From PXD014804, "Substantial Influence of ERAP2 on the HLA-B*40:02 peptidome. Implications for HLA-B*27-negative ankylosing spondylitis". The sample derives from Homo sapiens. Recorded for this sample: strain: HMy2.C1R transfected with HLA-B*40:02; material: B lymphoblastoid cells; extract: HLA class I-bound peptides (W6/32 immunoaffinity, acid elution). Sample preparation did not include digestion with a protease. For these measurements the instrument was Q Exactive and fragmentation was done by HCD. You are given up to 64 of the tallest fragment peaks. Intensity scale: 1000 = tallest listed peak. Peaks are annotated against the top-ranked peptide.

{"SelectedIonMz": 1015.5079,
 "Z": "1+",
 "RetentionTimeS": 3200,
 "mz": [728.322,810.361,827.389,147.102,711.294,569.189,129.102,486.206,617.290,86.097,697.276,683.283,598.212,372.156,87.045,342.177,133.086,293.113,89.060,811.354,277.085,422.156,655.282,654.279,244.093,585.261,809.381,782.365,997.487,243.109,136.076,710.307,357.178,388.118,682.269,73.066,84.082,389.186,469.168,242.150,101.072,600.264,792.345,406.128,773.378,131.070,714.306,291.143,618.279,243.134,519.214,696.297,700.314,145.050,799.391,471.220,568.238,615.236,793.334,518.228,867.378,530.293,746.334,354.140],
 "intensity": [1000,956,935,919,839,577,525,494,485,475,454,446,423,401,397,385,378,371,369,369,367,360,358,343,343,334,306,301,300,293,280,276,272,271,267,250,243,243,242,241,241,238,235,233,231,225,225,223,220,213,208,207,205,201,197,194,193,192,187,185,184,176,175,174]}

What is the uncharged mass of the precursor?
1014.501 Da, calculated as (m/z − 1.00728) × 1.

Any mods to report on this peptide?
Modifications to report: none.

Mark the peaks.
y6 at 530.29, y8 at 773.38, b2 at 243.13, b3 at 357.18, b6 at 600.26, b7 at 728.32, b8 at 827.39, b7-H2O at 710.31, b7-NH3 at 711.29, b8-H2O at 809.38, b8-NH3 at 810.36, b9-NH3 at 867.38, a8 at 799.39, prec-H2O at 997.49, int GGQ at 243.11, int EGG at 244.09, int GGQV at 342.18, L/I immonium at 86.10, Q immonium at 101.07

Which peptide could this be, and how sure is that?
IENEGGQVGL - confident, 99%

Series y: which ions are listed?
y6 and y8.

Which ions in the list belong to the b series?
b2, b3, b6, b7 and b8.

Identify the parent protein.
Adhesion G protein-coupled receptor E5 (ADGRE5, P48960), residues 601 to 610.